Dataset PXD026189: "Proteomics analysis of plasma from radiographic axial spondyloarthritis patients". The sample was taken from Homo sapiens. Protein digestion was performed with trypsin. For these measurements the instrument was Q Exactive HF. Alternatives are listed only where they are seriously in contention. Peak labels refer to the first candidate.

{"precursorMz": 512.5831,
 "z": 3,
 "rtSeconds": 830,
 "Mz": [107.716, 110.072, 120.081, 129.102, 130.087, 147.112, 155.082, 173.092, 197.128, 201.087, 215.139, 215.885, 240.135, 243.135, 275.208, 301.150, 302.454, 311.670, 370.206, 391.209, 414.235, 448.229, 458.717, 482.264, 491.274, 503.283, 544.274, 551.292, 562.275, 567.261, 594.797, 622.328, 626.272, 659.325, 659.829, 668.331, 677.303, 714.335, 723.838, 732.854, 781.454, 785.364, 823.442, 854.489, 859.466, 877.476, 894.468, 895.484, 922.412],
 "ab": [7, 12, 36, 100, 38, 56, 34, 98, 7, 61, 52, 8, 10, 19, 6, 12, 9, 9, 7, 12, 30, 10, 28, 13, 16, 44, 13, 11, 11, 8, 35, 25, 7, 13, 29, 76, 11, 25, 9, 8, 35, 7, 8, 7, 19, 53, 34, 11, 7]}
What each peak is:
m/z 110.072: immonium H
m/z 120.081: immonium F
m/z 129.102: y(1)-H2O+
m/z 130.087: y(1)-NH3+
m/z 147.112: y(1)+
m/z 173.092: a(2)+
m/z 201.087: b(2)+
m/z 301.150: y(3)+
m/z 311.670: y(6)++
m/z 414.235: y(4)+
m/z 544.274: y(10)++
m/z 551.292: y(5)+
m/z 594.797: y(11)++
m/z 622.328: y(6)+
m/z 659.325: y(12)-H2O++
m/z 668.331: y(12)++
m/z 723.838: y(13)-H2O++
m/z 732.854: y(13)++
Putative IDs:
#1 AEFTGRHDAHLN(-nh3)GK | moderate
Neutral mass: 1534.727 Da